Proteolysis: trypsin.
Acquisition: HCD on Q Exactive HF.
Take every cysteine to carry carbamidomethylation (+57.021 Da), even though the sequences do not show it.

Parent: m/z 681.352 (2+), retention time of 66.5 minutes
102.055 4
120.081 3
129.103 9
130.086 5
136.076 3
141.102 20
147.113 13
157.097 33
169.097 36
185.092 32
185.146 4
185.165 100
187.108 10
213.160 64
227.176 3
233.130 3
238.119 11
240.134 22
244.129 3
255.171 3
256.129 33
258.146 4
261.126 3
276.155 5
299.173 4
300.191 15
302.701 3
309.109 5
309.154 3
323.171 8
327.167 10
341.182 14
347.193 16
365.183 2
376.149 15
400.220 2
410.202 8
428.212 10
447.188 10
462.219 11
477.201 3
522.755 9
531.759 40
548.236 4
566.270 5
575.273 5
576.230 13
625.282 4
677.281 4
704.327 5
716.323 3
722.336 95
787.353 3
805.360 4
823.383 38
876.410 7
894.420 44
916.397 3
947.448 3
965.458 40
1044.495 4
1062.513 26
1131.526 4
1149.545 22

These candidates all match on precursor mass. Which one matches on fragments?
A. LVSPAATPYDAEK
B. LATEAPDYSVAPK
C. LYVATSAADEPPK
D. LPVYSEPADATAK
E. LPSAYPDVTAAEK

A, that is, LVSPAATPYDAEK. The counts of b and y ions that match are 15 for A, 1 for B, 1 for C, 1 for D and 3 for E.

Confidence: almost certain, 99%
Annotated peaks:
y1 147.113
y2 276.155
y3 347.193
y4 462.219
y5 625.282
y6 722.336
y7 823.383
y8 894.420
y9 965.458
y10 1062.513
y10^2 531.759
y11 1149.545
y11^2 575.273
b2 213.160
b3 300.191
y1-H2O 129.103
y1-NH3 130.086
y2-H2O 258.146
y6-H2O 704.327
y8-H2O 876.410
y9-H2O 947.448
y10-H2O 1044.495
y10-H2O^2 522.755
y11-H2O 1131.526
y11-H2O^2 566.270
a2 185.165
internal-PA-CO 141.102
internal-SP-CO 157.097
internal-PA 169.097
internal-SP 185.092
internal-VS 187.108
internal-SPA-H2O 238.119
internal-PAA 240.134
internal-AAT 244.129
internal-SPA 256.129
internal-SPAA 327.167
internal-PAAT 341.182
internal-PYD 376.149
internal-PYDA 447.188
internal-TPYD 477.201
internal-PYDAE 576.230
imm. E 102.055
imm. Y 136.076